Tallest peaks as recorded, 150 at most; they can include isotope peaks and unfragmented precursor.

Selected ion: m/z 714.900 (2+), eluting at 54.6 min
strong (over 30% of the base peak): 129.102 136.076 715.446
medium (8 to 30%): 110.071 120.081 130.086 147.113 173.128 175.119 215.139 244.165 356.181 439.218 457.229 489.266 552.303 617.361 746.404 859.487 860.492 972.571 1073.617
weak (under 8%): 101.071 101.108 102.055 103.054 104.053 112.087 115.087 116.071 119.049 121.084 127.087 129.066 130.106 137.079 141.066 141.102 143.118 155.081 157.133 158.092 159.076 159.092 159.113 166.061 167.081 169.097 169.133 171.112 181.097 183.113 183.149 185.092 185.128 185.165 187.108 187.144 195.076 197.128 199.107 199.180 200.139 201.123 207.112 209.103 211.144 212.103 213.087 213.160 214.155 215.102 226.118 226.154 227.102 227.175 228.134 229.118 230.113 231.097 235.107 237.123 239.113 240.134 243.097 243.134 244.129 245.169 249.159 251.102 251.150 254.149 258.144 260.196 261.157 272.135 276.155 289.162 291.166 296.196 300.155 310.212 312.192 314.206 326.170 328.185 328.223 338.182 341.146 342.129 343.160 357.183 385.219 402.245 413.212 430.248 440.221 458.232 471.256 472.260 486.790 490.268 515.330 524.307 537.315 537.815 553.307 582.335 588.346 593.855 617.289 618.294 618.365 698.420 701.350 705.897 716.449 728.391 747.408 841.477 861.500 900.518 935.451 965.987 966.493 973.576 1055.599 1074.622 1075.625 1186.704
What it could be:
#1 [+27.9949]-DVLTIIEKPTGSK	0.85
#2 something else	0.15
PTMs: formylation on the N-terminus | Elemental formula: C63H109N15O22 | Calculated monoisotopic mass: 1427.7872 Da | Explained intensity: 41% | Bonds covered: 9 of 12 | Measured neutral mass: 1427.785 Da | Order not shown by the fragments: D1-V2, P9-T10, G11-S12
Ions assigned: 147.113: y1; 291.166: y3; 489.266: y5; 617.361: y6; 746.404: y7; 859.487: y8; 430.248: y8^2+; 972.571: y9; 486.790: y9^2+; 1073.617: y10; 537.315: y10^2+; 1186.704: y11; 593.855: y11^2+; 243.097: b2; 356.181: b3; 457.229: b4; 129.102: y1-H2O; 130.086: y1-NH3; 471.256: y5-H2O; 728.391: y7-H2O; 841.477: y8-H2O; 1055.599: y10-H2O; 439.218: b4-H2O; 552.303: b5-H2O; 215.102: a2; 328.185: a3; 705.897: p-H2O^2+; 296.196: int(VLT-H2O); 310.212: int(LTI-H2O); 314.206: int(VLT); 328.223: int(LTI); 343.160: int(PTGS); 101.108: imm. K; 102.055: imm. E; 130.106: y1-H2O isotope; 357.183: b3 isotope; 440.221: b4-H2O isotope; 458.232: b4 isotope; 472.260: y5-H2O isotope; 490.268: y5 isotope; 537.815: y10^2+ isotope; 553.307: b5-H2O isotope; 618.365: y6 isotope; 747.408: y7 isotope; 860.492: y8 isotope; 861.500: y8 2nd isotope; 973.576: y9 isotope; 1074.622: y10 isotope; 1075.625: y10 2nd isotope

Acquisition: Proteins were proteolysed with trypsin. Which instrument? Q Exactive HF-X.